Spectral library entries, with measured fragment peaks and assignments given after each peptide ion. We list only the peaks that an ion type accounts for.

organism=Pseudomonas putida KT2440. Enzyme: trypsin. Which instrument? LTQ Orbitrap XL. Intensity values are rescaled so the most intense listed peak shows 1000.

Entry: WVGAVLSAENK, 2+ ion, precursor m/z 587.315
> 258.159 : 1000 "a2"
> 888.473 : 738 "y9"
> 159.091 : 343 "Imm-W"
> 548.266 : 159 "y5"
> 286.155 : 159 "b2"
> 661.348 : 133 "y6"
> 987.551 : 114 "y10"
> 760.419 : 113 "y7"
> 261.156 : 106 "y2"
> 129.102 : 65 "y1-H2O"
> 461.234 : 44 "y4"
> 343.174 : 21 "b3"
How sure: confident, 99%

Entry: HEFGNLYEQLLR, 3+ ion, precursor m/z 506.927
> 136.075 : 1000 "Imm-Y"
> 658.387 : 613 "y5"
> 585.239 : 378 "b5"
> 698.321 : 316 "b6"
> 175.119 : 236 "y1"
> 529.343 : 190 "y4"
> 821.454 : 162 "y6"
> 110.072 : 151 "Imm-H"
> 120.081 : 129 "Imm-F"
> 288.203 : 100 "y2"
> 267.108 : 97 "b2"
> 401.289 : 86 "y3"
> 670.328 : 49 "a6"
> 640.372 : 49 "y5-H2O"
How sure: confident, 99%